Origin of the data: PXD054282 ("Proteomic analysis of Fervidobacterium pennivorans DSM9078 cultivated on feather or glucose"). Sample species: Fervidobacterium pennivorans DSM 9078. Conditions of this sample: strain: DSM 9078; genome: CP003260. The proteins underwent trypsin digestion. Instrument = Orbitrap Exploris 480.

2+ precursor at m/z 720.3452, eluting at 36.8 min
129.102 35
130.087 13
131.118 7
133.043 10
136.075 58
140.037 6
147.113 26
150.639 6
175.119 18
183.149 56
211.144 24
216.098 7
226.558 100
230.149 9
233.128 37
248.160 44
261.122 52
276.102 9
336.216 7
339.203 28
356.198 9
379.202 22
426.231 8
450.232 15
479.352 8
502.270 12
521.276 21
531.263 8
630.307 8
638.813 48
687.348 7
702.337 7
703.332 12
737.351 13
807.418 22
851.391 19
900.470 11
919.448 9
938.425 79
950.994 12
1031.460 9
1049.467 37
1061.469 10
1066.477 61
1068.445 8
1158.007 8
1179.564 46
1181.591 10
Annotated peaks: 147.113 is y1 +K | 248.160 is y2 +T | 379.202 is y3 +M | 450.232 is y4 +A | 521.276 is y5 +A | 737.351 is y7 +SE | 851.391 is y8 +N | 938.425 is y9 +S | 1066.477 is y10 +Q | 1179.564 is y11 +L | 638.813 is y12++ +P | 261.122 is b2 +YP | 502.270 is b4 +LQ | 703.332 is b6 +SN | 1061.469 is b10 | 129.102 is y1-H2O | 130.087 is y1-NH3 | 230.149 is y2-H2O | 1049.467 is y10-NH3 | 630.307 is y12-NH3++ | 356.198 is b3-H2O | 233.128 is a2 | 183.149 is internal PL-CO | 211.144 is internal PL | 216.098 is internal QS | 339.203 is internal PLQ | 426.231 is internal PLQS | 136.075 is imm Y
Peptide: YPLQSNSEAAMTK - firm, 99%
PTMs: none
Formula: C61H98N16O22S
Calculated monoisotopic mass: 1438.6762 Da
Mass error: -0.3 ppm
Matched intensity: 74%
Source protein: Uncharacterized protein (Ferpe_0022, H9U9J2)
Residues: 572-584
Neutral mass: 1438.676 Da
Stretches of unproven order: S7-E8